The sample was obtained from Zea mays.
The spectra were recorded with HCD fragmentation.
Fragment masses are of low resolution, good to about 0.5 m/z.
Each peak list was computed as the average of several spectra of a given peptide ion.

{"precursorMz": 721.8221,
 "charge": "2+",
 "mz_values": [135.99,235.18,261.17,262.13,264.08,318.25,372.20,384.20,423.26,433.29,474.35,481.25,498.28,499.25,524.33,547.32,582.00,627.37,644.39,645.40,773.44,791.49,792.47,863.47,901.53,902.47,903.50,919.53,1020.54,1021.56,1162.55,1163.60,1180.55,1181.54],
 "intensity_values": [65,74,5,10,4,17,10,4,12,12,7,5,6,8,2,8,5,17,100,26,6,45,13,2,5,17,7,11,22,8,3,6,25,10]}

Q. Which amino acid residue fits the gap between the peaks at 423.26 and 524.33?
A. The gap amounts to 101.07; the matching residue is threonine (T) at residue mass 101.05.

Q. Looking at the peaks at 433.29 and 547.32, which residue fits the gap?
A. Gap of 114.03 observed, consistent with residue mass 114.04 for asparagine (N).

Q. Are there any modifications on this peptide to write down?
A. Yes, modified as follows: carbamidomethylation on C3.

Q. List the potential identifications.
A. YVC[+57.0215]TQFPNDGNK - firm

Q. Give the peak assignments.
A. {"644.39": "y6", "235.18": "a2", "791.49": "y7", "645.40": "y6 M+1", "1180.55": "y10", "1020.54": "y9", "627.37": "y6-NH3", "902.47": "y8-NH3", "318.25": "y3", "792.47": "y7 M+1", "433.29": "y4", "423.26": "b3", "919.53": "y8", "1181.54": "y10 M+1", "1021.56": "y9 M+1", "547.32": "y5", "903.50": "y8-NH3 M+1", "1163.60": "y10-NH3", "773.44": "y7-H2O", "901.53": "y8-H2O", "582.00": "y10-H2O^2+", "261.17": "y2", "1162.55": "y10-H2O", "524.33": "b4"}

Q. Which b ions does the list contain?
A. b3 and b4.

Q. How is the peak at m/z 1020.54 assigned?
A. That's y9 at m/z 1020.54, in other words the last 9 residues (TQFPNDGNK), charge 1+.

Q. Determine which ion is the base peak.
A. The ion y6 gives the peak at m/z 644.39; it corresponds to the last 6 residues (PNDGNK), charge 1+.

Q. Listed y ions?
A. y2, y3, y4, y5, y6, y7, y8, y9 and y10.